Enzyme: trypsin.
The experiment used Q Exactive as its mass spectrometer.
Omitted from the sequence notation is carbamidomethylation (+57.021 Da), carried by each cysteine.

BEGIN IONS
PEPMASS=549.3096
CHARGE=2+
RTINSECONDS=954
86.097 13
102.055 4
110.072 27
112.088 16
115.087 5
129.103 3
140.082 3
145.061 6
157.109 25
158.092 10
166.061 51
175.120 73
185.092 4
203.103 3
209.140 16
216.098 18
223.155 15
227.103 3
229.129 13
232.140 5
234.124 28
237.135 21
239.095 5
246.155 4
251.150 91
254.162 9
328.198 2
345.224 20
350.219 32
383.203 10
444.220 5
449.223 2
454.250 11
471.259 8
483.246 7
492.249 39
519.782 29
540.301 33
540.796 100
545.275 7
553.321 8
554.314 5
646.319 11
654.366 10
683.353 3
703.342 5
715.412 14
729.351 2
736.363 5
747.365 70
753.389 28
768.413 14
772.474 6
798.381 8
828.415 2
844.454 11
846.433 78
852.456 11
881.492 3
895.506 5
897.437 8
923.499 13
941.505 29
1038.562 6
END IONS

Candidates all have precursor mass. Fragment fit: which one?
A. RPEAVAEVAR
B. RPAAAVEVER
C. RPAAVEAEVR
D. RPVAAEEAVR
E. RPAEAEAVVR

Answer: A

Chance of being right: 0.90
Explained peaks:
mz,ion
102.06,immonium E
112.09,immonium R-NH3
157.11,y1-H2O
158.09,y1-NH3
175.12,y1
229.13,y2-NH3
237.14,b2-NH3
246.16,y2
254.16,b2
328.20,y3-NH3
345.22,y3
383.20,b3
454.25,b4
471.26,y9^2+
540.30,prec-H2O^2+
540.80,prec-NH3^2+
715.41,y7
736.36,b7-NH3
753.39,b7
844.45,y8
852.46,b8
895.51,a9
923.50,b9
941.51,y9
Likely also present: IHVTTTGPDR (2+, m/z 548.79): b2 251.15, b3 350.22, y4 444.22, y6 646.32, y7 747.37, y8 846.43